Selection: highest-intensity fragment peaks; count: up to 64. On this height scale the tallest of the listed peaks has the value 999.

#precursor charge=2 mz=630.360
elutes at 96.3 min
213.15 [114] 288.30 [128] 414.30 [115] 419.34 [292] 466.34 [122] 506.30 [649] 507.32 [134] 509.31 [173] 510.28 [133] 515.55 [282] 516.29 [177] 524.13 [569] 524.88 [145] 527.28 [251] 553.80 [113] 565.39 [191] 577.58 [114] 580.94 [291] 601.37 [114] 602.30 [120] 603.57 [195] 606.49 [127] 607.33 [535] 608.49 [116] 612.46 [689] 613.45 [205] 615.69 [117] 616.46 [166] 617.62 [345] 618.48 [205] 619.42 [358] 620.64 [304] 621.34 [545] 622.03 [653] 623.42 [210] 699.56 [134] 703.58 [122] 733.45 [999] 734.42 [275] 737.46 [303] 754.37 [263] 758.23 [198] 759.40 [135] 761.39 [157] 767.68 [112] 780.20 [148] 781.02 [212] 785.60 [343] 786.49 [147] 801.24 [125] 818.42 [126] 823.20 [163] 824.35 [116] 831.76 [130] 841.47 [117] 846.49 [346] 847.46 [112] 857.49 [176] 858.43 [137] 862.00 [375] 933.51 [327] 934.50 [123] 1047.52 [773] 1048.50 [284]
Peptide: VLNSLNLSMIR
Chance of being right: 99%
Not ruled out: -
PTMs: none; Bonds covered: 9 of 10; Neutral mass: 1258.705 Da; Order not fixed by the main ion series: I10-R11
What each peak is: 288.30 [y2], 419.34 [y3], 506.30 [y4], 619.42 [y5], 733.45 [y6], 846.49 [y7], 933.51 [y8], 1047.52 [y9], 580.94 [y10++], 213.15 [b2], 414.30 [b4], 527.28 [b5], 754.37 [b7], 841.47 [b8], 601.37 [y5-H2O], 602.30 [y5-NH3], 509.31 [b5-H2O], 623.42 [b6-H2O], 737.46 [b7-NH3], 621.34 [precursor-H2O++], 507.32 [y4 isotope], 734.42 [y6 isotope], 847.46 [y7 isotope], 934.50 [y8 isotope], 1048.50 [y9 isotope]

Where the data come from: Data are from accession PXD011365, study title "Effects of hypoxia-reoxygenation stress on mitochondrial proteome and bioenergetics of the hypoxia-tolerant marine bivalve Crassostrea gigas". Source species: Magallana gigas. Enzymatic digestion was performed using trypsin. Spectra were acquired by CID fragmentation. Fragment masses are of low resolution, good to about 0.5 m/z.